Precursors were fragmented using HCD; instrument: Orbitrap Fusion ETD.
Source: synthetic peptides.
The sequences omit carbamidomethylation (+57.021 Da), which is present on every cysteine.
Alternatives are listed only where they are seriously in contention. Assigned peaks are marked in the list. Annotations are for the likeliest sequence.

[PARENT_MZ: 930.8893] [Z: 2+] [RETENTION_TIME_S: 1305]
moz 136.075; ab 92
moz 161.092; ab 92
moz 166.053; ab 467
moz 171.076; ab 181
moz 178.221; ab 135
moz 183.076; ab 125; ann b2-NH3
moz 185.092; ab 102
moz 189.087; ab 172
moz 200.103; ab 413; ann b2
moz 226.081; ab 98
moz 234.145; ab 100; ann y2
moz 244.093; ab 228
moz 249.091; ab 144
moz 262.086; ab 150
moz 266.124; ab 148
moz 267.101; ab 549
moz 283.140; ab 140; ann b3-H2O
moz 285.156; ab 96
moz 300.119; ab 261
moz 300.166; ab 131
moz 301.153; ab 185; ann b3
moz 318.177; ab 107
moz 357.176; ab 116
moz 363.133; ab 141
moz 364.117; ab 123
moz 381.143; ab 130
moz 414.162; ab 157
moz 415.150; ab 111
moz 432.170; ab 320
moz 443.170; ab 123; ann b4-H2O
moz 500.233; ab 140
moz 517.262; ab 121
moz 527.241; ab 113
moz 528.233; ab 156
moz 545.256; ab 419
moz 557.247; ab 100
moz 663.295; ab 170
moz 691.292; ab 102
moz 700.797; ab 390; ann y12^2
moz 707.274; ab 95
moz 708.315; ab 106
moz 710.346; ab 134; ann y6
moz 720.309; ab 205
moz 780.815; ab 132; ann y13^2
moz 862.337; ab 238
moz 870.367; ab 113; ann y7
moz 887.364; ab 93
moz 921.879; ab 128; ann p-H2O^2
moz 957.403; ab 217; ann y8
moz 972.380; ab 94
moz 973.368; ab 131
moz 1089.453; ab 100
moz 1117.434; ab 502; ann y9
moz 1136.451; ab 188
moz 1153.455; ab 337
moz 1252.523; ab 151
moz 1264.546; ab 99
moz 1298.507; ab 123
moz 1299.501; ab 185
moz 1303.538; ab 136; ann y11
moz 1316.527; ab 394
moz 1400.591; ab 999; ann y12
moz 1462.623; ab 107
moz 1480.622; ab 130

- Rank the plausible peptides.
  AQTCPSVCSCSNQFSK
Probability correct: 99%

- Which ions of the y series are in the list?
  y2, y6, y7, y8, y9, y11, y12 and y13.

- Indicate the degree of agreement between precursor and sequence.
  The error is +2.1 ppm relative to the theoretical m/z of 930.8873.

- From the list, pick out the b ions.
  b2 and b3.

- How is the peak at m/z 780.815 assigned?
  For m/z 780.815, the assignment is y13^2: the last 13 residues (CPSVCSCSNQFSK), charge 2+.